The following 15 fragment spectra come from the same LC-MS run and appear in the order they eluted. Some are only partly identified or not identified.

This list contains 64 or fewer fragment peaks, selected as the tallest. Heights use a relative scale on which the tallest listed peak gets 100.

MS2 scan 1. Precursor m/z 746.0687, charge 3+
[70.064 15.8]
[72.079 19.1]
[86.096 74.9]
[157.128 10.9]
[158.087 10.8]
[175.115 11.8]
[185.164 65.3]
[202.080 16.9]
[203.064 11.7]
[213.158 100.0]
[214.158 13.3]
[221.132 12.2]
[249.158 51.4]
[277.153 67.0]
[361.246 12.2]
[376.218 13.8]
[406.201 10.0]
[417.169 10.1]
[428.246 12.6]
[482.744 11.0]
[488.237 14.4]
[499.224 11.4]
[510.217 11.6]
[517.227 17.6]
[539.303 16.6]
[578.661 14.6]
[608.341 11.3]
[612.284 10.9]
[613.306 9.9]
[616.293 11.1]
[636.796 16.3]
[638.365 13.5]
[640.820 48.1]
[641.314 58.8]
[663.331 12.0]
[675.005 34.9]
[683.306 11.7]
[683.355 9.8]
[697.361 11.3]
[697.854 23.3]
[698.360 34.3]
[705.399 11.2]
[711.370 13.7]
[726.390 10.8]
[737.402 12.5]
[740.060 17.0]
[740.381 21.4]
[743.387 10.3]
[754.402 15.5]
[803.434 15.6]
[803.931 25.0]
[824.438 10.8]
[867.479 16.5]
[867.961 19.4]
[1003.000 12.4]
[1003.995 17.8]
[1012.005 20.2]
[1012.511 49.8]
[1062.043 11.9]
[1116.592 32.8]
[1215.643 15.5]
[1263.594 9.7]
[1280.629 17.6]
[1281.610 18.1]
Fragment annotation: y1 +R 175.115 | y5 539.303 | y6 +V 638.365 | y12 1280.629 | y12^2 640.820 | y13^2 +L 697.361 | y15^2 +VI 803.434 | y19^2 1012.511 | y20^2 +V 1062.043 | b2 +LV 213.158 | y9-18^2 482.744 | y12-17 1263.594 | y19-17^2 1003.995 | b6-18 613.306 | a2 185.164 | precursor-18^3 740.060 | precursor-17^3 740.381 | Imm-P 70.064 | Imm-V 72.079 | Imm-L/I 86.096 | y15^2 isotope 803.931
Shortlist:
- LVSTSE[Methyl]VILPNSENTVGGHLR - 25%
- LISTSEVILPNSENTVGGHLR - 5%
Different peptides fit this precursor.
Neutral mass: 2235.184 Da

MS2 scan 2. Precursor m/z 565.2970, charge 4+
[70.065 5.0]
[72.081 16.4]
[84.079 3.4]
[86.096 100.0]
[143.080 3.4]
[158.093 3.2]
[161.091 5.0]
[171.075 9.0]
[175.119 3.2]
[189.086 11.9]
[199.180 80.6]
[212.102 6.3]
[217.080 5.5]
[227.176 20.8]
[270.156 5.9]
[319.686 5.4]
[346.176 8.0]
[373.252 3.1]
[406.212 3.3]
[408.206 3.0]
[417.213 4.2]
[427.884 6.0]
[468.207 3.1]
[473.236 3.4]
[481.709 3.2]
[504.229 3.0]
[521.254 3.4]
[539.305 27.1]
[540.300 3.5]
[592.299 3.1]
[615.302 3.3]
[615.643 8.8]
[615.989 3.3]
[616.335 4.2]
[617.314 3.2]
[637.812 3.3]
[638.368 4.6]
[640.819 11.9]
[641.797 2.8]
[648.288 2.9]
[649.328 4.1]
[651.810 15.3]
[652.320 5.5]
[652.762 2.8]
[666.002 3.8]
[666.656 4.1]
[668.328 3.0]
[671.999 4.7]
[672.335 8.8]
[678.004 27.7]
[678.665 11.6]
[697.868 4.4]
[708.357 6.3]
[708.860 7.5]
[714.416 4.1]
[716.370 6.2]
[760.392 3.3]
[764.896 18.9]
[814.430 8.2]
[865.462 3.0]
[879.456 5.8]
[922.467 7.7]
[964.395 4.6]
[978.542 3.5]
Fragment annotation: nothing assigned
Shortlist: no peptide assigned
Neutral mass: 2257.159 Da

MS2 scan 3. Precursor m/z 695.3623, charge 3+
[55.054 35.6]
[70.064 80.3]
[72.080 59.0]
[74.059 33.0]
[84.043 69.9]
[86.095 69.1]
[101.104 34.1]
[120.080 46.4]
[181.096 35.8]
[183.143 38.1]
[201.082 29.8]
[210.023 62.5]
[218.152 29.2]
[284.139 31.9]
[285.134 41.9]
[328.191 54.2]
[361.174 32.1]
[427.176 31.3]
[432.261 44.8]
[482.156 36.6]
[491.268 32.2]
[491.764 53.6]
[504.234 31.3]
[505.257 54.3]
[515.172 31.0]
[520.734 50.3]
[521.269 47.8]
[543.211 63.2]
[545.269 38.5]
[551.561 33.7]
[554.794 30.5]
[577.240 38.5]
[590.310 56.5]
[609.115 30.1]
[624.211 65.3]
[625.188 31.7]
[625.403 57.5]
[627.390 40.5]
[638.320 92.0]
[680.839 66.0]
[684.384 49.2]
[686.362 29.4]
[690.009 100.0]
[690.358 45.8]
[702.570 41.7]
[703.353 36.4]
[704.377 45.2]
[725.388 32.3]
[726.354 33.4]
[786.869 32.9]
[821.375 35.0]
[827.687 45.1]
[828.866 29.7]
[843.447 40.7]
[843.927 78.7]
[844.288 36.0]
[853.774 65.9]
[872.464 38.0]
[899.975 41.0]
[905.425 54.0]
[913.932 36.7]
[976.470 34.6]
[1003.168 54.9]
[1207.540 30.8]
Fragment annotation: y1^2 +K 74.059 | y3 +WV 432.261 | y7 905.425 | y8 +A 976.470 | b6 725.388 | b7 +F 872.464 | b8^2 +H 505.257 | b9^2 +V 554.794 | b10^2 +A 590.310 | Imm-P 70.064 | Imm-V 72.080 | Imm-Q-17 84.043 | Imm-L/I 86.095 | Imm-F 120.080
Shortlist:
- [Carbamyl]-SLLRPDFHVAAQNC[Carbamidomethyl]WVK - 25%
Neutral mass: 2083.065 Da

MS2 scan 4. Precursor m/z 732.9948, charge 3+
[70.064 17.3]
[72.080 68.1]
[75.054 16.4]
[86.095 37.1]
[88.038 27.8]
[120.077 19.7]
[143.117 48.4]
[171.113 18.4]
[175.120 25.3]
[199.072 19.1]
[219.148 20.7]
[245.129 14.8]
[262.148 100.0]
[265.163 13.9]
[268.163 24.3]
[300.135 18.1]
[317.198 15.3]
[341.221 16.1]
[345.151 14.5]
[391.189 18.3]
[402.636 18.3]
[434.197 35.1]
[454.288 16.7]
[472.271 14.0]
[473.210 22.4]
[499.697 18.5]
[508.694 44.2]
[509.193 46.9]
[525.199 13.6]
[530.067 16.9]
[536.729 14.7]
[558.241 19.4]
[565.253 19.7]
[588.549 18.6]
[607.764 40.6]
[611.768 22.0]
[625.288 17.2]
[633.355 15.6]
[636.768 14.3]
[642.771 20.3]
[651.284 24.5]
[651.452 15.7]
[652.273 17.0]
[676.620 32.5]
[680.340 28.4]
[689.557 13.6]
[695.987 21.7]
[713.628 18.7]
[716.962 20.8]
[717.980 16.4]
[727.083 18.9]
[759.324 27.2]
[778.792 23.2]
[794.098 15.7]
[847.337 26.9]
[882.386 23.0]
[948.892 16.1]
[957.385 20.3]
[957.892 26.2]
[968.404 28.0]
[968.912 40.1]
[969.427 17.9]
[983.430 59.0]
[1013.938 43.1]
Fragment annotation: y1 +R 175.120 | y2 +S 262.148 | y4 +GD 434.197 | y6 +FV 680.340 | y9 +STD 983.430 | y15^2 847.337 | y17^2 +GY 957.385 | y18^2 +L 1013.938 | b2 +GI 171.113 | b4 +LG 341.221 | y2-17 245.129 | y17-17^2 948.892 | a2 143.117 | Imm-V 72.080 | Imm-L/I 86.095 | Imm-D 88.038 | y17^2 isotope 957.892
Shortlist:
- GILGYTEEDVVSTDFVGDSR + a potassium ion in place of a proton (+37.956 Da) (site open) - 40%
Neutral mass: 2195.963 Da

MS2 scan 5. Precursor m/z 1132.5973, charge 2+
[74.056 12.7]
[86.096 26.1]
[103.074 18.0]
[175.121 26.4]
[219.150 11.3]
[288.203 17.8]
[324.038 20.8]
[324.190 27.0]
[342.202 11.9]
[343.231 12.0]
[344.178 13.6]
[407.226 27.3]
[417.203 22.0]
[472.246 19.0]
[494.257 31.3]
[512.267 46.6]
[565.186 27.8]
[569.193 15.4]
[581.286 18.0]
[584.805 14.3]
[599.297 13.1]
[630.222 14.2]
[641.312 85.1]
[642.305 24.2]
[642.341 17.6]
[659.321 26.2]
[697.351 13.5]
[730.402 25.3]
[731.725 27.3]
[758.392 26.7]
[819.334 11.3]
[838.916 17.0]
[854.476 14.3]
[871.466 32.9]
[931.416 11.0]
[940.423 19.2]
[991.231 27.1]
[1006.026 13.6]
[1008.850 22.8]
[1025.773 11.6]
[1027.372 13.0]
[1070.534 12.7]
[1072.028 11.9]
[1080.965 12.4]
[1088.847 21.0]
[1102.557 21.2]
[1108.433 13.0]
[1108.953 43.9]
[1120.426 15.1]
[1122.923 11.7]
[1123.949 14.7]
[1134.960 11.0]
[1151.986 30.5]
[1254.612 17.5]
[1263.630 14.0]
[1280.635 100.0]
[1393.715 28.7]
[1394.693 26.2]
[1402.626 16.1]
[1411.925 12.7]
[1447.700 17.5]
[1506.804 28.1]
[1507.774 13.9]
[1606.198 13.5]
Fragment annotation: y1 +R 175.121 | y2 +L 288.203 | y12 1280.635 | y13 +L 1393.715 | y14 +I 1506.804 | b3 +[Formyl]-LIS 342.202 | b6 +TSE 659.321 | b7 +V 758.392 | b8 +I 871.466 | b3-18 324.190 | b5-18 512.267 | b6-18 641.312 | b13-17 1394.693 | b14-18 1507.774 | a7 730.402 | Imm-L/I 86.096
Shortlist:
- [Formyl]-LISTSEVILPNSENTVGGHLR - 40%
Neutral mass: 2263.180 Da

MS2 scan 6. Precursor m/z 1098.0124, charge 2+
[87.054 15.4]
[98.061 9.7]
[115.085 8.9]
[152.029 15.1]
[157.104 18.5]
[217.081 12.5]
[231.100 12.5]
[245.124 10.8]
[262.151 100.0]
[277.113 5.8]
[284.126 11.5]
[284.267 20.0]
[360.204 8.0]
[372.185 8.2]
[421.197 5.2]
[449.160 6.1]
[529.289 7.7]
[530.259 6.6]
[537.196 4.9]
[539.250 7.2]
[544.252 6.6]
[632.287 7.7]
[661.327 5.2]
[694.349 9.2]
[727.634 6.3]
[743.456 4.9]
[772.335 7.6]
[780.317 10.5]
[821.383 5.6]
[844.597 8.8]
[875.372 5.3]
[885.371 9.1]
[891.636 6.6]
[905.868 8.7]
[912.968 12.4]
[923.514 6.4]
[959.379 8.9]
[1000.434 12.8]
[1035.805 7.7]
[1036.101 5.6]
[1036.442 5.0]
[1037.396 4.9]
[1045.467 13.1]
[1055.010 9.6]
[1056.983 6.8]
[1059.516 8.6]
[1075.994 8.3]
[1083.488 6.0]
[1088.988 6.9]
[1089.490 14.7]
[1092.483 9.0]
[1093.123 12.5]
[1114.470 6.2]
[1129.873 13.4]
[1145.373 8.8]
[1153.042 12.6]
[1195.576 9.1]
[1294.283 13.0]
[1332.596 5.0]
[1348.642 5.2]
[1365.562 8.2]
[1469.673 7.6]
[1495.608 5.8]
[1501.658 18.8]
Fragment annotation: y2 +SR 262.151 | y6 694.349 | y11 1195.576 | y12 +D[Cation:Na] 1332.596 | b9 1000.434 | b14 1501.658 | y2-17 245.124 | y5-17 530.259 | precursor-18^2 1088.988 | precursor-17^2 1089.490
Shortlist:
- GILGYTEEDVVSTDFIGDSR with a sodium ion in place of a proton (+21.982 Da) (unlocalised) - 40%
Neutral mass: 2194.010 Da

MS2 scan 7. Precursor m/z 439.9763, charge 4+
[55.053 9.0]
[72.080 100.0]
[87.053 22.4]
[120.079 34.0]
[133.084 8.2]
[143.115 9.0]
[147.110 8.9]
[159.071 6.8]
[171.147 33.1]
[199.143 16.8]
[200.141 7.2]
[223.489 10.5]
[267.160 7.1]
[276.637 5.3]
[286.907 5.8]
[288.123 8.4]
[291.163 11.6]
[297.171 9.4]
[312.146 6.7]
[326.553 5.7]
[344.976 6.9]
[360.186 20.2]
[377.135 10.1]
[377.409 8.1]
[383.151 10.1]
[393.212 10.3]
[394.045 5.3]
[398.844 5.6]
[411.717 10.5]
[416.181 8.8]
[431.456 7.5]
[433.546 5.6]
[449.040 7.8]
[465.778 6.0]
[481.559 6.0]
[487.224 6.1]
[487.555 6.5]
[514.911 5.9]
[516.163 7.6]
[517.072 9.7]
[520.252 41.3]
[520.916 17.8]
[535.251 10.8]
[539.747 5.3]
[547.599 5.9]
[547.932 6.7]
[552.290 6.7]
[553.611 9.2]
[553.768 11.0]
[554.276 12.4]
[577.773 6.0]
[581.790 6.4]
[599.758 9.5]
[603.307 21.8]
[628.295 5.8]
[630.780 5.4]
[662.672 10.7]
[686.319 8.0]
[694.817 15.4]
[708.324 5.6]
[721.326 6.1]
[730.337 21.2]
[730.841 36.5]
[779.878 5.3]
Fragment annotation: nothing assigned
Shortlist: unknown
Neutral mass: 1755.876 Da

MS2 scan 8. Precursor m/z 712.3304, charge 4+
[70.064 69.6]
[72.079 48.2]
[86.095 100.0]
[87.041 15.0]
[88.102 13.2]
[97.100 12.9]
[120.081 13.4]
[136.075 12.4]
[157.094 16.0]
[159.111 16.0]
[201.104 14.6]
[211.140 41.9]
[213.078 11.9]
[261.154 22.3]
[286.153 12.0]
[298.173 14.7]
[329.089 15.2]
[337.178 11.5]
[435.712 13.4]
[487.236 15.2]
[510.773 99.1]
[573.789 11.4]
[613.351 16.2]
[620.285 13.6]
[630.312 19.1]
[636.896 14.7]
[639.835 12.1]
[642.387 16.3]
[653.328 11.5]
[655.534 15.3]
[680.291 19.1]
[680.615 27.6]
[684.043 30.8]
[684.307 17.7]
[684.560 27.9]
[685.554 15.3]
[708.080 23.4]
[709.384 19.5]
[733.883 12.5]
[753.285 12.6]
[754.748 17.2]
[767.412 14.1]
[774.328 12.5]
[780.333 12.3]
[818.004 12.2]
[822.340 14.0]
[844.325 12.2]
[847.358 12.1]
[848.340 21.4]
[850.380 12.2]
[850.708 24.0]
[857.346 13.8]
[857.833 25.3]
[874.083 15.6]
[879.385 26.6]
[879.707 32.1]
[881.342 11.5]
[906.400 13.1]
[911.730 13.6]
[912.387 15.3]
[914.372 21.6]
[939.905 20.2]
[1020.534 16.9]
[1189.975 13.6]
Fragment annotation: y3 +GGK 261.154 | y7 709.384 | y10 +PDV 1020.534 | y10^2 510.773 | b2 +LP 211.140 | b3 +S 298.173 | precursor-17^4 708.080 | Imm-P 70.064 | Imm-V 72.079 | Imm-L/I 86.095 | Imm-F 120.081
Shortlist:
- LPSPMGESAVDC[Carbamidomethyl]GSLSSLPDVSFTIGGK with a potassium ion in place of a proton (+37.956 Da); the site is not settled - 40%
Neutral mass: 2845.292 Da

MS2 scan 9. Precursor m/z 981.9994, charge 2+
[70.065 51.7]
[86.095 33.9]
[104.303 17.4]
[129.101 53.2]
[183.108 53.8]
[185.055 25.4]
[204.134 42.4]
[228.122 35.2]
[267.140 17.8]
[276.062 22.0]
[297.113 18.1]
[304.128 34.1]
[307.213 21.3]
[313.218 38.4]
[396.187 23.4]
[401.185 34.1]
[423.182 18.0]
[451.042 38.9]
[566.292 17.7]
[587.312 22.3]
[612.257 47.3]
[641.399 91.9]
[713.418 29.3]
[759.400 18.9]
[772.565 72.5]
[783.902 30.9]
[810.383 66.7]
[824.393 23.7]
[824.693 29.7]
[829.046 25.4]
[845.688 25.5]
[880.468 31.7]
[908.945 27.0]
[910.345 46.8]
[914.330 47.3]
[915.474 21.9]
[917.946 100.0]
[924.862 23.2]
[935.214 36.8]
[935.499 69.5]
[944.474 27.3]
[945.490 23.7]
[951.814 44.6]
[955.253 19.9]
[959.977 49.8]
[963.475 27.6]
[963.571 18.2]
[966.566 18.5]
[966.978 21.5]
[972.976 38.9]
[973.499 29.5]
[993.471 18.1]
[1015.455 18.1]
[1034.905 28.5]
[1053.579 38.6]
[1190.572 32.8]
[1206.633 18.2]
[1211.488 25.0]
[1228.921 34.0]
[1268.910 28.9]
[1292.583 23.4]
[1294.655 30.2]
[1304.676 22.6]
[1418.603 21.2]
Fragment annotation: nothing assigned
Shortlist: not identified
Neutral mass: 1961.984 Da

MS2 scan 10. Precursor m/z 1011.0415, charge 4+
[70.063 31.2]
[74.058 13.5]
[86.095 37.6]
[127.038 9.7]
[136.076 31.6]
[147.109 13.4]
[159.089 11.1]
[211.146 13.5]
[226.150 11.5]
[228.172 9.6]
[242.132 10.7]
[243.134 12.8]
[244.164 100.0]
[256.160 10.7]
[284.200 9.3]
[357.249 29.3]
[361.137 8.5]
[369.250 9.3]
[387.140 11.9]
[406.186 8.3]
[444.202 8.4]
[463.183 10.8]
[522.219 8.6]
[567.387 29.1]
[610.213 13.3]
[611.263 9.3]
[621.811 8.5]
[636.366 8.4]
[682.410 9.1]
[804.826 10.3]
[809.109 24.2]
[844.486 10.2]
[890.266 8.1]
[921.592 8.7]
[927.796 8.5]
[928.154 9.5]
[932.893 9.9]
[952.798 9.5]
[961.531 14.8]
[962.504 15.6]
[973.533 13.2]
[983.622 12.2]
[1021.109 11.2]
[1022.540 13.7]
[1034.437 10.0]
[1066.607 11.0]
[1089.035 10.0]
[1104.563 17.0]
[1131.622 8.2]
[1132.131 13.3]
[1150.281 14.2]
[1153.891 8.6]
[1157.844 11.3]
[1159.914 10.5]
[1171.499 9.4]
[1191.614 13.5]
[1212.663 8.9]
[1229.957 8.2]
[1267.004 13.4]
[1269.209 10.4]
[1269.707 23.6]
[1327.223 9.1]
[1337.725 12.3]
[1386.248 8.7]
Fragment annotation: y2 +PK 244.164 | y3 +L 357.249 | y5 +PI 567.387 | y5^2 284.200 | y7 +NY 844.486 | y8 +E 973.533 | b2 +KV 228.172 | b12^2 682.410 | b19^2 1066.607 | b21^2 +EY 1212.663 | b22^2 +I 1269.209 | b25^3 +DET 961.531 | b28^3 +WEN 1104.563 | b2-17 211.146 | int. LE 243.134 | Imm-P 70.063 | Imm-T 74.058 | Imm-L/I 86.095 | Imm-Y 136.076 | b22^2 isotope 1269.707
Shortlist:
- KVPVLVHHDKPLAES[Formyl]QVILEYIDETWENYPILPK - 30%
Neutral mass: 4040.137 Da

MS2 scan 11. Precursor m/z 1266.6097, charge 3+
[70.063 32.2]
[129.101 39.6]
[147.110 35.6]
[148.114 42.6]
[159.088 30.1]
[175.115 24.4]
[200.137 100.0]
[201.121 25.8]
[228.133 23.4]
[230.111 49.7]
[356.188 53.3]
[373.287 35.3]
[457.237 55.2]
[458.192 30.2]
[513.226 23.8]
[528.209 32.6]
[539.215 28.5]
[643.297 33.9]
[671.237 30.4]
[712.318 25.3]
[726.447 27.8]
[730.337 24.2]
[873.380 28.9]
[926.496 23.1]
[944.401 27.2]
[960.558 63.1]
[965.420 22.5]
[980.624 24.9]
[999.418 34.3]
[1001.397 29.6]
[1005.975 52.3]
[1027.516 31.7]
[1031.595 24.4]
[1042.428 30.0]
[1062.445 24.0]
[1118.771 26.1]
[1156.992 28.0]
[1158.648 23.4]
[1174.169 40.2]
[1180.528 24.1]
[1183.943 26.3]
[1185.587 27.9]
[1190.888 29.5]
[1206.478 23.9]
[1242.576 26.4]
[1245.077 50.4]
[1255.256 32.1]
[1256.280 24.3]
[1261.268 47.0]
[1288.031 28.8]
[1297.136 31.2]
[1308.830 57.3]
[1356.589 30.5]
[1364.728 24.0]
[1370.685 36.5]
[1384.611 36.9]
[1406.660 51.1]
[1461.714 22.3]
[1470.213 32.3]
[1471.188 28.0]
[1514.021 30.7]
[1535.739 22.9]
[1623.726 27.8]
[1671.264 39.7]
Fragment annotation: y1 +K 147.110 | y3 +II 373.287 | y8 726.447 | y10 +PH 960.558 | y11 +A 1031.595 | y13 +FW 1364.728 | y27^2 1470.213 | y30^2 +C[Carbamidomethyl]LE 1671.264 | y32^3 +QT 1190.888 | b2 +NI 228.133 | b3 +Q 356.188 | b4 +T 457.237 | b6 +C[Carbamidomethyl]L 730.337 | y1-18 129.101 | y27-17^2 1461.714 | a2 200.137 | Imm-P 70.063
Shortlist:
- NIQTC[Carbamidomethyl]LEEAFSPYGISDWNSVFWAPHPGGAAIIK and a sodium ion in place of a proton (+21.982 Da), position not fixed by the fragments - 40%
Neutral mass: 3796.807 Da

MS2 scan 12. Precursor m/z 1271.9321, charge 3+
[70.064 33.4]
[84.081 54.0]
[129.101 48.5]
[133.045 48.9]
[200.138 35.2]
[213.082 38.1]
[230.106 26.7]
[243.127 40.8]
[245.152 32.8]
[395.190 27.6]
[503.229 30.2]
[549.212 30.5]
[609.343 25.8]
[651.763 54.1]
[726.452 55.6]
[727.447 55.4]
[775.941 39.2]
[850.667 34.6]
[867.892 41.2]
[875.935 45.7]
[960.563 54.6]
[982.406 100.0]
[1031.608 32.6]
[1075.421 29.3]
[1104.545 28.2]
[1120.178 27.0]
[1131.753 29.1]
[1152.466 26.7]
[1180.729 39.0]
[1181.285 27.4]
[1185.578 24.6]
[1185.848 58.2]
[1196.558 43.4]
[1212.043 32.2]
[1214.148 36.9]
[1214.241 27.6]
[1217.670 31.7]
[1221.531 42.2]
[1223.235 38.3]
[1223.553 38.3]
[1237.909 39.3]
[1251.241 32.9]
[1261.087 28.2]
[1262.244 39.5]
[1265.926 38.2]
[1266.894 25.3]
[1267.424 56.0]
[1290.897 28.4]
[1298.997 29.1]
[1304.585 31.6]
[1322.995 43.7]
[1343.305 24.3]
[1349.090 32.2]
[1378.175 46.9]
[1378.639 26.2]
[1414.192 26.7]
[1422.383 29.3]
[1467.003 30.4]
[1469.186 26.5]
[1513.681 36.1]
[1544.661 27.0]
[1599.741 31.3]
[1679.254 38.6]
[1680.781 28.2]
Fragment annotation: y8 726.452 | y10 +PH 960.563 | y11 +A 1031.608 | y12 +W 1217.670 | y12^2 609.343 | y15^2 +SVF 775.941 | y23^2 1261.087 | y25^2 +FS 1378.175 | y30^2 1679.254 | b26^2 1544.661 | y1-18 129.101 | y27-18^2 1469.186 | a2 200.138 | precursor-18^3 1265.926 | int. IQTC[Carbamidomethyl] 503.229 | Imm-P 70.064 | Imm-K-17 84.081
Shortlist:
- NIQTC[Carbamidomethyl]LEEAFSPYGISDWNSVFWAPHPGGAAIIK plus a potassium ion in place of a proton (+37.956 Da), site not determined - 40%
Neutral mass: 3812.774 Da

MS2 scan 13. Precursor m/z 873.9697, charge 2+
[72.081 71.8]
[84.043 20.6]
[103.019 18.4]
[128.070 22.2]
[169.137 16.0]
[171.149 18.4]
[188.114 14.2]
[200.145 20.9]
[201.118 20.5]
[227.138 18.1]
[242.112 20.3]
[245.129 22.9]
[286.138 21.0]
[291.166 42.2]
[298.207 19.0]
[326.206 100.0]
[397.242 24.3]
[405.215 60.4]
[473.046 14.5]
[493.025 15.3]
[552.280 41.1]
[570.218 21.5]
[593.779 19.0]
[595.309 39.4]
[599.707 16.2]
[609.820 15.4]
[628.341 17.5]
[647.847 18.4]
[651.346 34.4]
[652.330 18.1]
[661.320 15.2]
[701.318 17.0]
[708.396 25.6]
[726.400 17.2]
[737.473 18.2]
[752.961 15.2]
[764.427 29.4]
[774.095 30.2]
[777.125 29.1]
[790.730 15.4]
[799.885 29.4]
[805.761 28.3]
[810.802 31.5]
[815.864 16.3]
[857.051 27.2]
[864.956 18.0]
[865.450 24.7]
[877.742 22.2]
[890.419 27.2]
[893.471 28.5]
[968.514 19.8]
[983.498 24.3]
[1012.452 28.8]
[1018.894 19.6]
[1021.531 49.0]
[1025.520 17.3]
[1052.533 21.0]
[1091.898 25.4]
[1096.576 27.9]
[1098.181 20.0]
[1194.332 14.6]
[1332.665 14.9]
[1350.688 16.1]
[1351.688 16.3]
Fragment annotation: y3 +SGK 291.166 | y4 +N 405.215 | y5 +F 552.280 | y6 +V 651.346 | y7 +I 764.427 | y8 +E 893.471 | y9 +Q 1021.531 | y12 +DTL 1350.688 | b1 +[Formyl]-V 128.070 | b2 +V 227.138 | b3 +V 326.206 | b4 +A 397.242 | b7 +DTL 726.400 | b9 +QE 983.498 | b10 +I 1096.576 | y11-17^2 609.820 | y12-18 1332.665 | b6-18 595.309 | b7-18 708.396 | a3 298.207 | precursor-18^2 864.956 | precursor-17^2 865.450 | int. VAD 286.138 | Imm-V 72.081 | Imm-E-18 84.043 | y12 isotope 1351.688
Shortlist:
- [Formyl]-VVVADTLQEIVFNSGK - 90%
Elemental formula: C78H127N19O26; Error: +2.8 ppm; Neutral mass: 1745.925 Da; Order not shown by the fragments: D5-L7, S14-K16

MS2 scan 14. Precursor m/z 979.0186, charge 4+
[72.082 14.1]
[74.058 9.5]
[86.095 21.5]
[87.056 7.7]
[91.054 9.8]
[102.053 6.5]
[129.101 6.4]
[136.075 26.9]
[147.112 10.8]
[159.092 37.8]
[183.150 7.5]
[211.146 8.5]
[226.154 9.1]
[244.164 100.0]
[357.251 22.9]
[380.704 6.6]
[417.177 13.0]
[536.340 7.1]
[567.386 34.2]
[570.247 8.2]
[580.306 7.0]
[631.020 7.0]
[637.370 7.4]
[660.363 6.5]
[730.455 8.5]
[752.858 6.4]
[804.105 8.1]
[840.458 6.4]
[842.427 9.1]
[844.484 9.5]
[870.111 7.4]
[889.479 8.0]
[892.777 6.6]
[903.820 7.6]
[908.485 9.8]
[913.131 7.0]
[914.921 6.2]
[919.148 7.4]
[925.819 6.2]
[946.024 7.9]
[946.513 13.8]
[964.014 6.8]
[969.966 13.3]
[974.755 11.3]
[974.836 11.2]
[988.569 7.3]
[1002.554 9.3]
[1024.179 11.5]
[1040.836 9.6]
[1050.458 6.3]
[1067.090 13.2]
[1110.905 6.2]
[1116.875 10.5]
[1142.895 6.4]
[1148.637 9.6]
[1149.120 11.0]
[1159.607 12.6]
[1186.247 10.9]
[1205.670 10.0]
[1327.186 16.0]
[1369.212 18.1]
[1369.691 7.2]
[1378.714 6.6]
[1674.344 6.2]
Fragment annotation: y1 +K 147.112 | y2 +P 244.164 | y3 +L 357.251 | y5 +PI 567.386 | y6 +Y 730.455 | y7 +N 844.484 | y9 +WE 1159.607 | y9^2 580.306 | y12^2 +DET 752.858 | b5 536.340 | b16^2 889.479 | b17^2 +I 946.024 | b17^3 631.020 | b18^2 +L 1002.554 | b19^2 +E 1067.090 | b20^2 +Y 1148.637 | b23^2 +IDE 1327.186 | y1-18 129.101 | y2-18 226.154 | b24-17^2 1369.212 | precursor-17^4 974.755 | int. ETW 417.177 | Imm-V 72.082 | Imm-L/I 86.095 | Imm-N 87.056 | Imm-E 102.053 | Imm-Y 136.075 | Imm-W 159.092
Shortlist:
- [Formyl]-VPVLVHHDKPLAESQVILEYIDETWENYPILPK - 20%
- VPVLVHHDKPLAES[Formyl]QVILEYIDETWENYPILPK - 5%
The peaks do not settle the modification site.
Neutral mass: 3912.045 Da

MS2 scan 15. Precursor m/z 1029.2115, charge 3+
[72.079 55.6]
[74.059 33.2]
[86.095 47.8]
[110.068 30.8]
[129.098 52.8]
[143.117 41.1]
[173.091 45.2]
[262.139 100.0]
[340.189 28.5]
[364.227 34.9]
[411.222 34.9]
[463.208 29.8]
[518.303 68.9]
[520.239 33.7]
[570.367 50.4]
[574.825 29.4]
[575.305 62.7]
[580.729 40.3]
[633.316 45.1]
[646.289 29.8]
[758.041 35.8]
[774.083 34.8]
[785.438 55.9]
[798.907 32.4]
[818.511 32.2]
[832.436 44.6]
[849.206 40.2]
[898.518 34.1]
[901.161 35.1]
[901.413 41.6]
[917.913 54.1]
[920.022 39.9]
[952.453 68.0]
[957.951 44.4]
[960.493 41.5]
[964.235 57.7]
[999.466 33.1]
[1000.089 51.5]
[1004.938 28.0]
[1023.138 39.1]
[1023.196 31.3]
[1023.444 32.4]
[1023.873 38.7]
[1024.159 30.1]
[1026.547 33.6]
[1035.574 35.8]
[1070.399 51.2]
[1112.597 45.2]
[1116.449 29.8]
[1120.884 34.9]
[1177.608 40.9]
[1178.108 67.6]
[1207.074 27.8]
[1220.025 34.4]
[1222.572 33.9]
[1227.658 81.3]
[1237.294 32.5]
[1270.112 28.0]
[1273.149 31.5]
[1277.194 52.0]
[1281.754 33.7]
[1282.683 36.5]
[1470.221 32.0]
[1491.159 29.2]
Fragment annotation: y1^2 +K 74.059 | y2 +D 262.139 | y5 +LAE 575.305 | y7 +PL 785.438 | y8 +L 898.518 | y9 +H 1035.574 | y9^2 518.303 | y10^2 +L 574.825 | y21^2 1177.608 | b6 633.316 | b27^2 1470.221 | a2 143.117 | precursor-18^3 1023.196 | Imm-V 72.079 | Imm-L/I 86.095 | Imm-H 110.068 | y21^2 isotope 1178.108
Shortlist:
- GISEFVVMAADTEPLEILLHLPLLAEDK, carrying a sodium ion in place of a proton (+21.982 Da) at an undetermined site - 40%
Neutral mass: 3084.613 Da

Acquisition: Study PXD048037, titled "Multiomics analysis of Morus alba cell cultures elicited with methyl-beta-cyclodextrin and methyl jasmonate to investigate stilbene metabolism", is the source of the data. The biological source of the sample is Morus alba. The sample: material: suspension culture cells; extract: total protein, phenol extraction, tryptic digest; time: 72 h. For digestion, trypsin was used. Mass spectrometer 6550 iFunnel Q-TOF LC/MS, fragmentation CID.